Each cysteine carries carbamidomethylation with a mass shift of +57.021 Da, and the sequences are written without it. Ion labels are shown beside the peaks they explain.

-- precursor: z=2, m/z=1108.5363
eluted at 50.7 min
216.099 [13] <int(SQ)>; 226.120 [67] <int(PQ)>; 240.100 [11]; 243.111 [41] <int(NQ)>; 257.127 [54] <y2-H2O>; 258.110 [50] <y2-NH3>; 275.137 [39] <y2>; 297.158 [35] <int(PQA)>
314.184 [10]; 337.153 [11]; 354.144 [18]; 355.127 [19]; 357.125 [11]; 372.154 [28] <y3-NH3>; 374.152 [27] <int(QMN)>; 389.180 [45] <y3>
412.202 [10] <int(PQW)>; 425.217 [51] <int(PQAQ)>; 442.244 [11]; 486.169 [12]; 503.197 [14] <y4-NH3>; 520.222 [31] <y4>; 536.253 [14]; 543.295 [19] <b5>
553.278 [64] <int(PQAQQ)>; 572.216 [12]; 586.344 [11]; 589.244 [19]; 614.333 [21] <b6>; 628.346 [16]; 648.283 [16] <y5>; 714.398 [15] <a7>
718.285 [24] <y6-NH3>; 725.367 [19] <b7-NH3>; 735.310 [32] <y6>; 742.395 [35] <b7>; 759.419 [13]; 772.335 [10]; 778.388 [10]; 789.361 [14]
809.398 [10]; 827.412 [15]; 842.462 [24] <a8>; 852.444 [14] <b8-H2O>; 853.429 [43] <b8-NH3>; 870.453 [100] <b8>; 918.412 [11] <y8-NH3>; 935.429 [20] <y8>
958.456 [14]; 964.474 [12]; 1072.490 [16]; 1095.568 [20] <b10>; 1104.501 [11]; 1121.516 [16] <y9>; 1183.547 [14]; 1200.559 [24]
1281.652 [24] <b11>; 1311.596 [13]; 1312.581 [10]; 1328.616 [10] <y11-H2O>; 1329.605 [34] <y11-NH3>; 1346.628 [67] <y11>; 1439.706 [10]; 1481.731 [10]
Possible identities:
#1 FGLPQAQQPQWSLSQMNQQ	99%
PTMs: none
Formula: C97H146N28O30S
Calculated mass: 2215.0480 Da
Precursor mass error: +4.5 ppm
Explained intensity: 75%
Backbone bonds with an ion: 11 of 18
Source protein: Stromal membrane-associated protein 1 (SMAP1, Q8IYB5)
Protein's organism: Homo sapiens
Stretches of unproven order: F1-Q5, P9-Q10, S12-L13

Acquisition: Source species: Homo sapiens. Acquired with HCD fragmentation.